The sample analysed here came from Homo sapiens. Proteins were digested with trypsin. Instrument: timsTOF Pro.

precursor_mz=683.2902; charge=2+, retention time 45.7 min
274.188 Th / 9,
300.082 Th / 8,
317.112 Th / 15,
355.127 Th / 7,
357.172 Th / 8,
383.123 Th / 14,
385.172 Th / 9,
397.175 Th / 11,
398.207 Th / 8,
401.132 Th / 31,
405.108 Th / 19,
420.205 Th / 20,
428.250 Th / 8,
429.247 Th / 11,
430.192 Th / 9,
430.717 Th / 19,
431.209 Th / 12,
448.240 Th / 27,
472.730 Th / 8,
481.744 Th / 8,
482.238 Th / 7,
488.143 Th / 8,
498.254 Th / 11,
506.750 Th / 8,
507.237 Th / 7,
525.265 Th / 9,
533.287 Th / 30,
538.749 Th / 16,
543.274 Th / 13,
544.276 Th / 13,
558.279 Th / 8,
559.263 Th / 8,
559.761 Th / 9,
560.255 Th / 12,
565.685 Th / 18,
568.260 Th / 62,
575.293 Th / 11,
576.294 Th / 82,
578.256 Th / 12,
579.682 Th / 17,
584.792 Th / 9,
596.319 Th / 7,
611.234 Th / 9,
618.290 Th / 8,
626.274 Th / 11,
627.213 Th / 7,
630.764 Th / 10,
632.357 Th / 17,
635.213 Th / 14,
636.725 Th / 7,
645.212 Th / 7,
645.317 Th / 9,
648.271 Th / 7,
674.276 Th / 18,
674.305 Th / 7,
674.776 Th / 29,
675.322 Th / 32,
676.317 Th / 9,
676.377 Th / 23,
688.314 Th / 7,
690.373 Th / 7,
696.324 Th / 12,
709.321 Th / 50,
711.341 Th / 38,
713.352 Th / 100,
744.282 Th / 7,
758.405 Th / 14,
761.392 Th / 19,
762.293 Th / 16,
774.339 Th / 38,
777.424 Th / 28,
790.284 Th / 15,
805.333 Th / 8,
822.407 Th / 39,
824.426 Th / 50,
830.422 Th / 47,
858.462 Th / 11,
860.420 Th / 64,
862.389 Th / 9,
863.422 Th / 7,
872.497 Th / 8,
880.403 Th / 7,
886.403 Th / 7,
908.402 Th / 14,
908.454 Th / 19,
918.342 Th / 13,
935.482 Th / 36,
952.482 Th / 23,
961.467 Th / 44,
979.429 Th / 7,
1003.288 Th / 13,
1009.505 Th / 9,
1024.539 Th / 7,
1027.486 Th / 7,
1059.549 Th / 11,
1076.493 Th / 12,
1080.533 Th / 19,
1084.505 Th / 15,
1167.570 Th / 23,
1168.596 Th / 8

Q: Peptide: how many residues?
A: Peptide length = 10 residues.

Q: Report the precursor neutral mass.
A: From (m/z − 1.00728) × 2 we get 1364.566 Da.

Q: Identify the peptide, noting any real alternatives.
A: DDC(pam)TFHQC(pam)VR (almost certain, 99%)

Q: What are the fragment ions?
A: y2 274.188, b3 405.108, y6^2 430.717, y3-NH3 431.209, b4-H2O 488.143, y4-H2O 558.279, y4-NH3 559.263, y8^2 568.260, y4 576.294, b5-H2O 635.213, parent-H2O^2 674.276, parent-NH3^2 674.776, y5-NH3 696.324, y5 713.352, a6 762.293, b6 790.284, y6 860.420, b7 918.342, y7 961.467

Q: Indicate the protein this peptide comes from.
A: AP-2 complex subunit mu (AP2M1, Q96CW1), residues 244 to 253.

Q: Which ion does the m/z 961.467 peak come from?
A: The annotation at m/z 961.467 is y7, which stands for the last 7 residues (TFHQCVR), charge 1+.

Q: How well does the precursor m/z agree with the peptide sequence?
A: A theoretical m/z of 683.2874 puts the error at +4.2 ppm.

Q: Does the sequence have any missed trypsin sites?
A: No, none.